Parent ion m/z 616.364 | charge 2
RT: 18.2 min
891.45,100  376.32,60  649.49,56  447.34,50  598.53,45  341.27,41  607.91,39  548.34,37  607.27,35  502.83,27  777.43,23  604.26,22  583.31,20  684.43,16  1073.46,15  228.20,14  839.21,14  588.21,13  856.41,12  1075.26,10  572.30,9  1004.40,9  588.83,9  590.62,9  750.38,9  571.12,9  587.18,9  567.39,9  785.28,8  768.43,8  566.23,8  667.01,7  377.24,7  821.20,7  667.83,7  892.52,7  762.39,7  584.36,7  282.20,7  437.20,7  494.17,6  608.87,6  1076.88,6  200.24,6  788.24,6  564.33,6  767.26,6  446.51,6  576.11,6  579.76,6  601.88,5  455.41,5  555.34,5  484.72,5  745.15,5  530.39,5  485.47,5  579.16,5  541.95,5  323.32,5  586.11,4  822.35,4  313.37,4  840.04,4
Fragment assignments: 200.24 a2 | 228.20 b2 | 313.37 a3 | 323.32 b3-H2O | 341.27 b3 | 376.32 y1 | 377.24 y1 isotope | 447.34 y2 | 455.41 b4 | 502.83 y7 2+ | 530.39 y3-H2O | 548.34 y3 | 555.34 a5 | 566.23 b5-NH3 | 583.31 b5 | 584.36 b5 isotope | 607.27 prec-H2O 2+ | 649.49 y4 | 684.43 b6 | 768.43 b7-NH3 | 777.43 y5 | 785.28 b7 | 856.41 b8 | 891.45 y6 | 892.52 y6 isotope
Proposed peptides:
  NLINQTTAK(tmt): secure, 99%
Modifications: a TMT 6/10/11-plex tag on K9
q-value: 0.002
Neutral mass: 1230.713 Da
Order taken from the database: N1-L2

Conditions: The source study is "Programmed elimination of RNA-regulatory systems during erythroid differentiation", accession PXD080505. The study covers Homo sapiens and Mus musculus. Experimental condition: material: sorted blood reticulocytes; method: TMT multiplexed, SPS-MS3 with FAIMS; fraction: BPRP fraction 12. Protease: trypsin. The technique used to fragment the peptides was CID. Fragments were measured at unit resolution, so match them within 0.5 m/z.